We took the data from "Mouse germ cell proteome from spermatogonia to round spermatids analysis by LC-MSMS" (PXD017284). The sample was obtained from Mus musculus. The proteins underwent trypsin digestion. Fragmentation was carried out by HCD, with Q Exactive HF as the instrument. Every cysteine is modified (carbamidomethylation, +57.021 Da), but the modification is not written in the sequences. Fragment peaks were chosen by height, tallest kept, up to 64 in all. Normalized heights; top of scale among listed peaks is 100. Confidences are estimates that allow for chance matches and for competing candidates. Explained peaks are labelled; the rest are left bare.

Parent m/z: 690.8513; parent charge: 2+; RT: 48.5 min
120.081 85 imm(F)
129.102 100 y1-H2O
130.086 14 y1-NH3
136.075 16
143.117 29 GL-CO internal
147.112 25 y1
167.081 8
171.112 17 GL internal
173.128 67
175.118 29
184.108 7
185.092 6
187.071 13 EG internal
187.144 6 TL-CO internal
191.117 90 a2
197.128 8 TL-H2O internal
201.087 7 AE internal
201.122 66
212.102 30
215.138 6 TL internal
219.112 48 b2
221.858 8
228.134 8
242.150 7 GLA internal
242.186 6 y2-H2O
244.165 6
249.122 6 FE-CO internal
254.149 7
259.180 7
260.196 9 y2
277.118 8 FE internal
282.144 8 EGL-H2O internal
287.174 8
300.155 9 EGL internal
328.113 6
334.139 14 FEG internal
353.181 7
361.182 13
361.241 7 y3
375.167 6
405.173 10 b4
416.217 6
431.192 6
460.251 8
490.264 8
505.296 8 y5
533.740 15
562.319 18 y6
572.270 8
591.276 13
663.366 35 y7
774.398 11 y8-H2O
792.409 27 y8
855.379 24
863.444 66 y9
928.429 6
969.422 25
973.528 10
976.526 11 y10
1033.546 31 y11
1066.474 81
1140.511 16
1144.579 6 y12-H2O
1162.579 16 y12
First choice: AFEGLAETGGSTLK
Confidence: confident, 99%
Calculated mass: 1379.6933 Da
Mass error: -3.8 ppm
Bond coverage: 11 of 13
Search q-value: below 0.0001
Protein match: Histone acetyltransferase KAT6A (Kat6a, Q8BZ21)
Position in protein: 106-119
Protein's organism: Mus musculus
Observed mass: 1379.688 Da